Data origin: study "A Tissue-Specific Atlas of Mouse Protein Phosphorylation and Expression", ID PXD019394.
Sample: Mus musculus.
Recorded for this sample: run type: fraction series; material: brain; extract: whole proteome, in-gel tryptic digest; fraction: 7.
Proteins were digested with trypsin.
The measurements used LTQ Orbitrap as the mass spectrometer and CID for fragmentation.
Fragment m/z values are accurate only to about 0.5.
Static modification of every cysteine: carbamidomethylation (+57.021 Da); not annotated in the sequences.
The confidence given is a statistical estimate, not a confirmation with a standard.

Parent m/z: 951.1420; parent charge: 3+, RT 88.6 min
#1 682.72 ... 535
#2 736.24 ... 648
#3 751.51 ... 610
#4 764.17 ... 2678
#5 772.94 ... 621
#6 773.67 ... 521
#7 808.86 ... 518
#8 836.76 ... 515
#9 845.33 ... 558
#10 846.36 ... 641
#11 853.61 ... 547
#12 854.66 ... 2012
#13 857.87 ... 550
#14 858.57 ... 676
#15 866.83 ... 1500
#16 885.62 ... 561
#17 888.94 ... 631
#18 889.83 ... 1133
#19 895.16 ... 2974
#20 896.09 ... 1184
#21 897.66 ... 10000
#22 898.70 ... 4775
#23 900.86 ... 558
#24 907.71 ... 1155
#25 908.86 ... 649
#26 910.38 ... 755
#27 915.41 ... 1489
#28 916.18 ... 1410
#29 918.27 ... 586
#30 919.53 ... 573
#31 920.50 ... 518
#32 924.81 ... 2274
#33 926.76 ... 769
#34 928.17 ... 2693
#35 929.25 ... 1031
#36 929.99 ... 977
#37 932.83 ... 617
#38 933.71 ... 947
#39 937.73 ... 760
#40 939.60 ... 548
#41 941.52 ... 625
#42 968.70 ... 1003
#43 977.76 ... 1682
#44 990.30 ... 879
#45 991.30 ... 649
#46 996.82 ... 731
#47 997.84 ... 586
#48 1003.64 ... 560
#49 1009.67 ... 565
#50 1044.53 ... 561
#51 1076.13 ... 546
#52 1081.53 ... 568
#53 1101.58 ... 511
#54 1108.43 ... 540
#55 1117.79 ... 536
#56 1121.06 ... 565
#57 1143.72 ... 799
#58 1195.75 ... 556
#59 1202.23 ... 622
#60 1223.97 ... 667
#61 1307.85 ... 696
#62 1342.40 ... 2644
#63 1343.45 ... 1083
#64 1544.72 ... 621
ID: IVSSASTDLQDYTYYFVPAPWLSVK with an M+1 precursor (55%); or IVSSASTDLQ[+0.9840]DYTYYFVPAPWLSVK (20%); or another sequence or form (25%)
Either deamidation, or the instrument picked a heavier isotope.
Observed mass: 2850.404 Da (M+1 peak)
Interpreted peaks (first sequence): [(897.66, "y8"), (1143.72, "y10"), (924.81, "y15^2"), (1544.72, "b14"), (772.94, "b14^2"), (854.66, "b15^2"), (928.17, "b16^2"), (977.76, "b17^2"), (764.17, "b14-18^2"), (968.70, "b17-18^2"), (898.70, "y8 13C")]